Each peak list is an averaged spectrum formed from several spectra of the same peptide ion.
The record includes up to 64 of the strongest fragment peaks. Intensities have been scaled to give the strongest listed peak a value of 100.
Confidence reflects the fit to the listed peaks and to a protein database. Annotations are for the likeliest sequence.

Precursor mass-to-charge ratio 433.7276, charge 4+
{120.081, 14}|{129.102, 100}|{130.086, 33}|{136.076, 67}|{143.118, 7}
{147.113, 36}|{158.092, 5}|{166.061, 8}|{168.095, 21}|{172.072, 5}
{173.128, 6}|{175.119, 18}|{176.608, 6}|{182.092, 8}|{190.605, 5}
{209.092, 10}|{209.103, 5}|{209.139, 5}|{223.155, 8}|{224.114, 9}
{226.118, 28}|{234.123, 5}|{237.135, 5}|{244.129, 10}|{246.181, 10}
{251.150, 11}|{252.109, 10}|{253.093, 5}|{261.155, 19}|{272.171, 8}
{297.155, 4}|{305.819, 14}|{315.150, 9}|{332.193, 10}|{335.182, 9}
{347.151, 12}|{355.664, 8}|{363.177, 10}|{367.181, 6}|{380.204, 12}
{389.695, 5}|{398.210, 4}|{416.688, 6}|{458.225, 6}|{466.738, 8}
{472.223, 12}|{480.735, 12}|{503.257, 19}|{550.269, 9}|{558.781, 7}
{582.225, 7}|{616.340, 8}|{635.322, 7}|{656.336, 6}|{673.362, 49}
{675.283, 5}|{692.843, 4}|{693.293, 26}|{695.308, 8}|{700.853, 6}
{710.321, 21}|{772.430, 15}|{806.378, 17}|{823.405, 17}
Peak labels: y1 +K (147.113), y2 +N (261.155), y3 +A (332.193), y5 +GN (503.257), y6 +L (616.340), y7 +G (673.362), y8 +V (772.430), b4 (380.204), b4^2 (190.605), b5^2 +S (234.123), b8 +GGE (710.321), b8^2 (355.664), b9 +I (823.405), b10^2 +H (480.735), b12^2 +VG (558.781), b15^2 +LGN (700.853), y1-18 (129.102), y1-17 (130.086), y2-17 (244.129), y7-17 (656.336), b3-17 (226.118), b4-17 (363.177), b4-17^2 (182.092), b8-17 (693.293), b8-17^2 (347.151), b9-17 (806.378), b10-17^2 (472.223), b12-17^2 (550.269), b14-17^2 (635.322), internal GN (172.072), internal HV-28 (209.139), internal IH-28 (223.155), internal HV (237.135), internal IH (251.150), internal GGH (252.109)
Potential peptides:
* KGGHSGGEIHVGLGNANK	0.99
Formula: C72H118N26O24 | Explained intensity: 66% | Species: Escherichia coli

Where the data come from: Origin (species): Escherichia coli. The fragmentation method was HCD.